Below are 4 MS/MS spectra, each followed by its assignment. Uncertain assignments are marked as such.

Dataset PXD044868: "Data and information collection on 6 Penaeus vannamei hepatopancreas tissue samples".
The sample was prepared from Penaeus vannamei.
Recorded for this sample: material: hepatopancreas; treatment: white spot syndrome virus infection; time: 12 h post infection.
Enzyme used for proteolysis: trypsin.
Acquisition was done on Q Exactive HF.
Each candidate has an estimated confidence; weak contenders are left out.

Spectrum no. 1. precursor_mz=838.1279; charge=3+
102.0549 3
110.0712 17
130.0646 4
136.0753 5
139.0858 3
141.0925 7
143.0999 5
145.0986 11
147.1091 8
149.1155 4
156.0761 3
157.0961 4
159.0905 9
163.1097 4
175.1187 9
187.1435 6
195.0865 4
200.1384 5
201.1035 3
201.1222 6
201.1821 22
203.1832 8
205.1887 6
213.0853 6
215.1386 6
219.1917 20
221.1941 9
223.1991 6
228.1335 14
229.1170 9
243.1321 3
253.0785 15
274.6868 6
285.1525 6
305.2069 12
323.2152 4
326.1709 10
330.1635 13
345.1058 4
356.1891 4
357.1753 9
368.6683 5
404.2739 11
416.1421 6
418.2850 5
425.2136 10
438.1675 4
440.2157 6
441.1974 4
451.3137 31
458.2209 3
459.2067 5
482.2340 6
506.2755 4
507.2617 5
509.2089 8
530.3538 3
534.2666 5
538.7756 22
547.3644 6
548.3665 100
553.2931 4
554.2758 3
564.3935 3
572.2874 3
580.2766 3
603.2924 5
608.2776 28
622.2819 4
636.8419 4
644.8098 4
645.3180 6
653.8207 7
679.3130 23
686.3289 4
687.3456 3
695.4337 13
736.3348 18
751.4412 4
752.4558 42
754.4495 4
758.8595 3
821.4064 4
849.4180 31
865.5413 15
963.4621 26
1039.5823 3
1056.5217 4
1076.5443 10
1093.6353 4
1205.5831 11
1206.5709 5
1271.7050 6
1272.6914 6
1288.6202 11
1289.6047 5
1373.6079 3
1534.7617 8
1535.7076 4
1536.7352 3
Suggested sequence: HGQDAVAGINLETIDILGFPK[+304.2054] (99%)
Mods: an iTRAQ 8-plex tag on K21; Explained intensity: 63%; Protein: Alpha glucosidase (C7M84_017722, A0A423SJF6)
Peak labels:
102.0549 → imm E
110.0712 → imm H
187.1435 → int(TI-CO)
195.0865 → b2
200.1384 → int(IN-CO)
201.1222 → int(ID-CO)
215.1386 → int(TI)
228.1335 → int(IN)
229.1170 → int(ID)
243.1321 → int(LE)
274.6868 → y2++
285.1525 → int(GIN)
330.1635 → int(TID)
356.1891 → int(AGIN)
357.1753 → int(NLE)
368.6683 → b8++
425.2136 → b9++
438.1675 → b4
451.3137 → y1
458.2209 → int(NLET)
459.2067 → int(ETID)
482.2340 → b10++
509.2089 → b5
538.7756 → b11++
548.3665 → y2
603.2924 → b12++
608.2776 → b6
644.8098 → b13-H2O++
653.8207 → b13++
679.3130 → b7
695.4337 → y3
736.3348 → b8
752.4558 → y4
758.8595 → b15-H2O++
849.4180 → b9
865.5413 → y5
963.4621 → b10
1076.5443 → b11
1093.6353 → y7
1205.5831 → b12
1288.6202 → b13-H2O
1289.6047 → b13-NH3
1534.7617 → b15

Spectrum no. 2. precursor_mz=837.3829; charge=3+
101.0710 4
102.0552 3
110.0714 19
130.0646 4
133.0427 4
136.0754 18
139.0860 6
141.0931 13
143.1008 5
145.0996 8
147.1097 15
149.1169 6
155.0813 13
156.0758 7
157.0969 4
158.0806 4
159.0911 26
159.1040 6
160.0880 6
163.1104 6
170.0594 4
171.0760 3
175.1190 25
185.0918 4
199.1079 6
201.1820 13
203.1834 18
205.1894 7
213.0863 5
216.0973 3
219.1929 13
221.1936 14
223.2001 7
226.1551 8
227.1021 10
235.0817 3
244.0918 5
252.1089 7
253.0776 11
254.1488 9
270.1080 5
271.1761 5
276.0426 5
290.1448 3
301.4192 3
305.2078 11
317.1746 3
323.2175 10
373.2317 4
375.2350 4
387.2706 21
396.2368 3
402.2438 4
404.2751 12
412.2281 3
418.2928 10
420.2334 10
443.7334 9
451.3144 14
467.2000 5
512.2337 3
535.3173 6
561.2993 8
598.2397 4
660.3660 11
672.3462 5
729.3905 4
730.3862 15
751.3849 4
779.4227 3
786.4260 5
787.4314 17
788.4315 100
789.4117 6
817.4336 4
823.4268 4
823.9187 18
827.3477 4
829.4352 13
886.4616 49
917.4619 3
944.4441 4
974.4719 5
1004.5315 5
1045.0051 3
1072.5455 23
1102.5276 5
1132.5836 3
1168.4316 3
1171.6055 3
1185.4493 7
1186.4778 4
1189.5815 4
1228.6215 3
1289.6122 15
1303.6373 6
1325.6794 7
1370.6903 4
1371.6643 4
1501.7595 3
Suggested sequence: NHNTMGTADQDPGVWPEVGEISR (99%)
Mods: none; Explained intensity: 28%; Protein: Alpha glucosidase (C7M84_017722, A0A423SJF6)
Peak labels:
101.0710 → imm Q
102.0552 → imm E
110.0714 → imm H
159.0911 → imm W
175.1190 → y1
235.0817 → b2-NH3
252.1089 → b2
254.1488 → int(PGV)
270.1080 → int(DPG)
375.2350 → y3
443.7334 → y8++
467.2000 → b4
512.2337 → int(PEVGE)
561.2993 → y5
598.2397 → b5
660.3660 → y6
789.4117 → y7
827.3477 → b8
886.4616 → y8
1072.5455 → y9
1168.4316 → b11-NH3
1171.6055 → y10
1185.4493 → b11
1228.6215 → y11
1325.6794 → y12

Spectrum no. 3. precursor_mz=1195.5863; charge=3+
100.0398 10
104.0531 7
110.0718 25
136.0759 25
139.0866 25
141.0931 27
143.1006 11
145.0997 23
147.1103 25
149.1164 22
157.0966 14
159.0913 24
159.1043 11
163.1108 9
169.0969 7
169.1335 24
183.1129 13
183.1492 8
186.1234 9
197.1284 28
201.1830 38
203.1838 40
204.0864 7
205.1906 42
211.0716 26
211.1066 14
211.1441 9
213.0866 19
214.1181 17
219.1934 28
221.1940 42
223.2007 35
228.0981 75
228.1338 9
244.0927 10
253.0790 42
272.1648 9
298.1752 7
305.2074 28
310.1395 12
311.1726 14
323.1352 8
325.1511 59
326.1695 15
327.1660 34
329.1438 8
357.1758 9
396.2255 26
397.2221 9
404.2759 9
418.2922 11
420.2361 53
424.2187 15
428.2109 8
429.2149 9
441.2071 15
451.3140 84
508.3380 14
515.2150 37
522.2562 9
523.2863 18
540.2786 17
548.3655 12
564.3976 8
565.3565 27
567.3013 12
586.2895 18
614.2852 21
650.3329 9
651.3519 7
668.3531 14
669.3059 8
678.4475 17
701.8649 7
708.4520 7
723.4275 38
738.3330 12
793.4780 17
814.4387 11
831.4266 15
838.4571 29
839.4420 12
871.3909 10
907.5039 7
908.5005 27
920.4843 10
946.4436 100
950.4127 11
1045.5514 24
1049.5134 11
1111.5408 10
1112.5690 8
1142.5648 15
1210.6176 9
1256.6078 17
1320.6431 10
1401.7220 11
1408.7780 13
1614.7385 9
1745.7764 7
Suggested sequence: [+304.2054]-DFTYDPVNWGDMPDLINELHN[+0.9840]DNIK[+304.2054] (98%)
Mods: an iTRAQ 8-plex tag on the N-terminus, deamidation on N21 and an iTRAQ 8-plex tag on K25; Explained intensity: 31%; Protein: Alpha glucosidase (C7M84_017722, A0A423SJF6)
Peak labels:
104.0531 → imm M
110.0718 → imm H
136.0759 → imm Y
159.0913 → imm W
311.1726 → int(PVN)
326.1695 → int(PDL)
357.1758 → int(INE)
420.2361 → b1
451.3140 → y1
523.2863 → y6++
564.3976 → y2
567.3013 → b2
650.3329 → b3-H2O
668.3531 → b3
678.4475 → y3
793.4780 → y4
814.4387 → y11++
831.4266 → b4
908.5005 → y5
920.4843 → y13++
946.4436 → b5
1045.5514 → y6
1142.5648 → b7
1256.6078 → b8
1401.7220 → y9
1614.7385 → b11
1745.7764 → b12

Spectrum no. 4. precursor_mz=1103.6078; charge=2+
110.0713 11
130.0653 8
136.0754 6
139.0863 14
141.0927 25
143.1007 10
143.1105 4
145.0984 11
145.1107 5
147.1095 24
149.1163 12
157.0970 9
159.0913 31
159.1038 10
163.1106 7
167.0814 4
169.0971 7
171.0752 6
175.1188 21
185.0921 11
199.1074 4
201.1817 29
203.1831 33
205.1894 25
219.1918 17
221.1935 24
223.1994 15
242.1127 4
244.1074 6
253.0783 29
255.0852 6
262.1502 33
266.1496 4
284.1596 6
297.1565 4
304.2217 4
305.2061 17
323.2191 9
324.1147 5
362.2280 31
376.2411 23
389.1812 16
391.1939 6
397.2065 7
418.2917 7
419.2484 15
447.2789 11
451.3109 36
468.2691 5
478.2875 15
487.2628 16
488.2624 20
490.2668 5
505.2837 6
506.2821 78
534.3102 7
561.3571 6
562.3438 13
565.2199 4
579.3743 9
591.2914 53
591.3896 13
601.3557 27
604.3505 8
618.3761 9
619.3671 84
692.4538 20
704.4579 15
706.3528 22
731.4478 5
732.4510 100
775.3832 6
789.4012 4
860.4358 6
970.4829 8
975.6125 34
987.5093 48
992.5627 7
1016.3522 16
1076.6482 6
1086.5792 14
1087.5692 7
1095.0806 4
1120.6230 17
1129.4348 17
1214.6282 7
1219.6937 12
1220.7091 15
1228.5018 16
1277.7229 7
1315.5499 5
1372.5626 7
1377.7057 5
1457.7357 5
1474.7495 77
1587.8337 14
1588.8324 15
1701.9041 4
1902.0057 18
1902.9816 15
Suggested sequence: [+304.2054]-GGSILPYQVPALN[+0.9840]TVESR (75%); alternatively anything else (25%)
Peak labels:
136.0754 → imm Y
175.1188 → y1
262.1502 → y2
362.2280 → b1
389.1812 → int(PYQ)
391.1939 → y3
397.2065 → int(PALN[+0.9840])
419.2484 → b2
478.2875 → a3
490.2668 → y4
506.2821 → b3
601.3557 → b4-H2O
619.3671 → b4
704.4579 → a5
732.4510 → b5
970.4829 → y9-NH3
987.5093 → y9
992.5627 → b7
1086.5792 → y10
1095.0806 → prec-NH3++
1120.6230 → b8
1214.6282 → y11
1219.6937 → b9
1377.7057 → y12
1457.7357 → y13-NH3
1474.7495 → y13
1587.8337 → y14
1588.8324 → y14 M+1